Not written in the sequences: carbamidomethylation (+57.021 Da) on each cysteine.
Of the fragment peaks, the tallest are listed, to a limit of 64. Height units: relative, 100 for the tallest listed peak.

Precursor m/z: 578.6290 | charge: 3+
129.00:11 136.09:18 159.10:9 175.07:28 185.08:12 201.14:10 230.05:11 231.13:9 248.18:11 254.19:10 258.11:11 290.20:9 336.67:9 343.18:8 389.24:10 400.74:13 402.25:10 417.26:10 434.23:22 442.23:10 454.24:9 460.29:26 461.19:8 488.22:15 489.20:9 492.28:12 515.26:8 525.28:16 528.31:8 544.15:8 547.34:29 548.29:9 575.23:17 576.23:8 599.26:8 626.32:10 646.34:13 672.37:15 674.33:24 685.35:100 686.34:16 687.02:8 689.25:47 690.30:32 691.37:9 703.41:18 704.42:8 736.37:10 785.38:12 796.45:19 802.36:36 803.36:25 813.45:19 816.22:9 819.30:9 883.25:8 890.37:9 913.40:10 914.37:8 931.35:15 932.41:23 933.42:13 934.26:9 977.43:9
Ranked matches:
1) KEAITM[+15.9949]LEINDAVDR (high, 99%)
Modifications: oxidation on M6
Formula: C72H124N20O27S
Share of listed intensity explained: 30%
Cleavages seen: 11 of 14
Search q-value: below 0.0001
Protein's organism: Trichodesmium erythraeum
Observed mass: 1732.865 Da
Order not fixed by the main ion series: K1-E2, T5-L7
Peak labels:
175.07: y(1)
258.11: b(2)
290.20: y(2)
389.24: y(3)
442.23: b(4)
460.29: y(4)
461.19: y(4) iso1
525.28: b(5)-H2O
575.23: y(5)
576.23: y(5) iso1
689.25: y(6)
703.41: y(12) 2+
802.36: y(7)
931.35: y(8)
932.41: b(8)
933.42: b(8) iso1

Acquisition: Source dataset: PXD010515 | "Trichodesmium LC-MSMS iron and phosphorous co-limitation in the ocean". The analysed material came from Trichodesmium erythraeum IMS101. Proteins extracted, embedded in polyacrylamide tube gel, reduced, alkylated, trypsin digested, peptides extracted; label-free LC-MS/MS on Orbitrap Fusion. Sample details: strain: IMS101. Proteins were digested with trypsin. Instrument | Orbitrap Fusion. Fragment m/z values are accurate only to about 0.5.